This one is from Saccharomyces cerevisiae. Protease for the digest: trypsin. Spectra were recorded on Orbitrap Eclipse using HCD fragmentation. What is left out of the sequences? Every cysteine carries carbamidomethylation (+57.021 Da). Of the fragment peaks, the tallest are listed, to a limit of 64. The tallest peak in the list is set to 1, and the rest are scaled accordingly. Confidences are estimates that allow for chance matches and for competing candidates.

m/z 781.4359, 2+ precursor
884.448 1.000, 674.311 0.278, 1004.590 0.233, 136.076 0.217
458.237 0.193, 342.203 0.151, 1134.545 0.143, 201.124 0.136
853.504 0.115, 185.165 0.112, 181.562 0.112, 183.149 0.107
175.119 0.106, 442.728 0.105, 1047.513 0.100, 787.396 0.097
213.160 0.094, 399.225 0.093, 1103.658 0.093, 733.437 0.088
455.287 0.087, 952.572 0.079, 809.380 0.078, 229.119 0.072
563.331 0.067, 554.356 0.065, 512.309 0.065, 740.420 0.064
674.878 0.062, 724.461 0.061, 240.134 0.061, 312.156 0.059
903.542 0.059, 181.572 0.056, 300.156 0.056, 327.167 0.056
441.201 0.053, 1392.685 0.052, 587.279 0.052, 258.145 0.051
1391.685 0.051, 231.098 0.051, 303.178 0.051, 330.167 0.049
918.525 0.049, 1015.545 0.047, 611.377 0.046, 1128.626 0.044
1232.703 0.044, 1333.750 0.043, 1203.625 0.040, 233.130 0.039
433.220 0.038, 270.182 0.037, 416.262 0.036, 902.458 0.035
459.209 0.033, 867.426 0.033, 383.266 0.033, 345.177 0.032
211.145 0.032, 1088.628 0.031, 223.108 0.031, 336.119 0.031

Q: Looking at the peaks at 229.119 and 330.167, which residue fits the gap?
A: Gap: 101.048 | Match: threonine (T) | Residue mass: 101.048

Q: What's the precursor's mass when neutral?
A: Evaluating 2 × (m/z − 1.00728) gives 1560.857 Da.

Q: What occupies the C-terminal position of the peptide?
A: Arginine, written R.

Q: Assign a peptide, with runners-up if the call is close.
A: DITEVTK[+42.0106]K[+42.0106]FIQR, 0.90

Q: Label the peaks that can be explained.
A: y7 = 1004.590; a2 = 201.124; y1 = 175.119; y8 = 1103.658; y5 = 733.437; b2 = 229.119; y4 = 563.331; b3-H2O = 312.156; y6 = 903.542; b4-H2O = 441.201; y2 = 303.178; b3 = 330.167; y9 = 1232.703; y10 = 1333.750; y3 = 416.262; b4 = 459.209